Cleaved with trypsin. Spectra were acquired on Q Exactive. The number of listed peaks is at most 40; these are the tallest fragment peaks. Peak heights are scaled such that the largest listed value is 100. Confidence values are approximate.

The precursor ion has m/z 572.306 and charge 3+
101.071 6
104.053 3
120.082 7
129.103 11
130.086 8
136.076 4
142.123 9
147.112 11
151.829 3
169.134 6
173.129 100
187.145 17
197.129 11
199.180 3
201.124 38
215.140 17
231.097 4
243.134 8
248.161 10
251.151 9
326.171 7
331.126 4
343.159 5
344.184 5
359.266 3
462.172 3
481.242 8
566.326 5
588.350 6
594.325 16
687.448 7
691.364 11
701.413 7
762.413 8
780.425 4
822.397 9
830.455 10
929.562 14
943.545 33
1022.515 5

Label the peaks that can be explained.
147.11 y1; 248.16 y2; 691.36 y6; 822.40 y7; 1022.52 y9; 251.15 b2; 481.24 b4; 594.33 b5; 780.43 b7; 129.10 y1-H2O; 130.09 y1-NH3; 762.41 b7-H2O; 566.33 a5; 326.17 internal LTE-H2O; 331.13 internal SDQ; 344.18 internal LTE; 101.07 immonium Q; 104.05 immonium M

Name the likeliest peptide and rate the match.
{"HLTEIVSLMSDQLTK": "99%"}

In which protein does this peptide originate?
Negative regulator of genetic competence ClpC/MecB (clpC, P37571), residues 718 to 732.

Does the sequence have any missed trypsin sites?
Count: 0.

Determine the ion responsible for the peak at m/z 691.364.
The signal at m/z 691.364 is annotated y6: the last 6 residues (SDQLTK), charge 1+.

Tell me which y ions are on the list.
y1, y2, y6, y7 and y9.